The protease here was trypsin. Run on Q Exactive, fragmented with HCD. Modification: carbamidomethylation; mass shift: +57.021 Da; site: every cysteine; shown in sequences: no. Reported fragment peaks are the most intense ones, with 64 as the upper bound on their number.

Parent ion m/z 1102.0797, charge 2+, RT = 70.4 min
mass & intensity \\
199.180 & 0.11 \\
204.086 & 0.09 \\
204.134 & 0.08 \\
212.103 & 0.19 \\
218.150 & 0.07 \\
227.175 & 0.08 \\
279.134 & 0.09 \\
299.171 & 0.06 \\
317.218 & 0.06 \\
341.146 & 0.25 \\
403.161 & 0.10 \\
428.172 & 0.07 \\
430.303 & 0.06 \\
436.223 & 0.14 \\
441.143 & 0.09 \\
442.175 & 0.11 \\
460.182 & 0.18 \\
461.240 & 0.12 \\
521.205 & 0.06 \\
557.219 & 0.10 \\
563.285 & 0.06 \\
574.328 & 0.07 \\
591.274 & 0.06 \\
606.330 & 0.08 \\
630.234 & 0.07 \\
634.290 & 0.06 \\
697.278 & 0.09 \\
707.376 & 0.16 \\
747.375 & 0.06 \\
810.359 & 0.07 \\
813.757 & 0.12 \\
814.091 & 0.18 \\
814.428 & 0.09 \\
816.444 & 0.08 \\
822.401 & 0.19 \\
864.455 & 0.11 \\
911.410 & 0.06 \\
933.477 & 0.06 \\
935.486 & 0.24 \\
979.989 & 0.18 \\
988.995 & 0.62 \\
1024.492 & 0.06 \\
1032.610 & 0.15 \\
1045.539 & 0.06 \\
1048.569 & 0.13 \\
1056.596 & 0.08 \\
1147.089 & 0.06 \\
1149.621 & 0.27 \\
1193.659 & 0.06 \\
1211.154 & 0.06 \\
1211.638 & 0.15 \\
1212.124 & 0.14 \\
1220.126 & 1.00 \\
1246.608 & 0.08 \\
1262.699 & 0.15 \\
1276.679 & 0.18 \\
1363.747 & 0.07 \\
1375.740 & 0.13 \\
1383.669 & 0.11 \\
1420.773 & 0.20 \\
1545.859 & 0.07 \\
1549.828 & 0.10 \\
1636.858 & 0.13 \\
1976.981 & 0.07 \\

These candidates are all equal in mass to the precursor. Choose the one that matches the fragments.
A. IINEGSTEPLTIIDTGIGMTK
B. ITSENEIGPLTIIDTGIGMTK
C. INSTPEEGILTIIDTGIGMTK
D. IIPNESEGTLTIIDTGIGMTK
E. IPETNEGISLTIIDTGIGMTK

Result: D, IIPNESEGTLTIIDTGIGMTK. Count of matched b and y ions: 12 for A, 9 for B, 9 for C, 16 for D and 9 for E.

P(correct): 99%
Ion assignments: y19²⁺ = 988.995; y11 = 1149.621; internal-PNE = 341.146; y9 = 935.486; y14 = 1420.773; y8 = 822.401; y19-H2O²⁺ = 979.989; y7 = 707.376; y12 = 1262.699; y4 = 436.223; y10 = 1048.569; y16 = 1636.858; a2 = 199.180; internal-PNESE = 557.219; y15 = 1549.828; b2 = 227.175; y6 = 606.330; y13 = 1363.747; y19 = 1976.981; y20²⁺ = 1045.539